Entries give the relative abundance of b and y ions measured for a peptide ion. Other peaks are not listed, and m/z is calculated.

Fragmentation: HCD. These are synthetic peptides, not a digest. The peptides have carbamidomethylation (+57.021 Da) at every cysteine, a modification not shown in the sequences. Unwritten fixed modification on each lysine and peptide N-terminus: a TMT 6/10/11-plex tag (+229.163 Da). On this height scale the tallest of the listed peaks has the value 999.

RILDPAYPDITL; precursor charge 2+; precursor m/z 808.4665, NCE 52
132.102 105 y1
233.150 126 y2
386.271 652 b1
448.282 63 b6^2
499.355 137 b2
612.439 242 b3
727.466 999 b4
824.519 32 b5
895.556 32 b6

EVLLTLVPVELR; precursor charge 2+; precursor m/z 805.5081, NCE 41
175.119 559 y1
288.203 719 y2
359.213 999 b1
417.246 60 y3
458.281 699 b2
516.314 20 y4
571.365 649 b3
613.367 340 y5
684.449 420 b4
712.435 110 y6
785.497 519 b5
825.519 130 y7
898.581 210 b6
926.567 220 y8
997.649 120 b7
1039.651 210 y9
1152.735 210 y10
1251.803 160 y11

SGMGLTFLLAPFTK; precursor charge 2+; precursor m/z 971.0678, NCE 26
317.202 60 b1
374.224 30 b2
376.276 140 y1
477.323 100 y2
505.264 100 b3
562.286 50 b4
675.370 200 b5
721.445 999 y4
776.417 160 b6
792.482 509 y5
905.566 270 y6
923.486 170 b7
1018.650 150 y7
1036.570 270 b8
1149.654 390 b9
1165.718 120 y8
1220.691 589 b10
1266.766 130 y9
1379.850 20 y10
1436.871 60 y11
1464.812 30 b12
1565.860 40 b13
1624.933 20 y13